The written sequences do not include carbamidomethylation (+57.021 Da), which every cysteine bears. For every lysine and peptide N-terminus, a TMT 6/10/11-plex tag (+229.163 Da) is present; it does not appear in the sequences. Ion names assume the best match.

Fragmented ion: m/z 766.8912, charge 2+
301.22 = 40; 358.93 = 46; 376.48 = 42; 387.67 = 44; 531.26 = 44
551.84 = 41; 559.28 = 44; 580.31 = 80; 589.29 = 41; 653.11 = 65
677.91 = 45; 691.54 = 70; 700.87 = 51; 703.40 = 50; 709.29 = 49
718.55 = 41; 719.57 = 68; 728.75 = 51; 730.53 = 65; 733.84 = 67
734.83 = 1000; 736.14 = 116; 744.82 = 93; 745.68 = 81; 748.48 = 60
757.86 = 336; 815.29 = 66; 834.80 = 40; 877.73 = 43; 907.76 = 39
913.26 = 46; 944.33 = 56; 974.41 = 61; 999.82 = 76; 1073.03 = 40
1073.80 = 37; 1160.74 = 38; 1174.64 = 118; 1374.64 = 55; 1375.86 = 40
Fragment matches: y5 (589.29), y9 (974.41), b3 +EAE (559.28), b6 +GQA (815.29), b7 +Q(+0.98) (944.33), a3 (531.26), y11 or b9 (1174.64), p-18^2 (757.86)
Proposed sequence: EAEGQAQ(+0.98)ETLAR (confidence 0.95)
Mods: deamidation on Q7
Elemental formula: C60[13C]4H106N17[15N]O25
Mass error: -0.2 ppm
Matched intensity: 22%
Backbone bonds with an ion: 3 of 11
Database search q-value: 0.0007
Protein: SPFH/Band 7/PHB domain protein (PAPYR_7212, A0ABQ8UFV8)
Residues: 268-279
Precursor neutral mass: 1531.768 Da
Order not shown by the fragments: E1-E3, G4-A6, E8-R12

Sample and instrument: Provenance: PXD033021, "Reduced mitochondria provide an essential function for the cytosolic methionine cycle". In terms of species, the sample is from Paratrimastix pyriformis. Recorded for this sample: material: cells; tmt channels: differential centrifugation subcellular fractions (LOPIT). The peptides come from proteins digested with trypsin. Spectra were acquired by CID fragmentation; the instrument was Orbitrap Fusion. The fragment scans are low resolution (about ±0.5 m/z).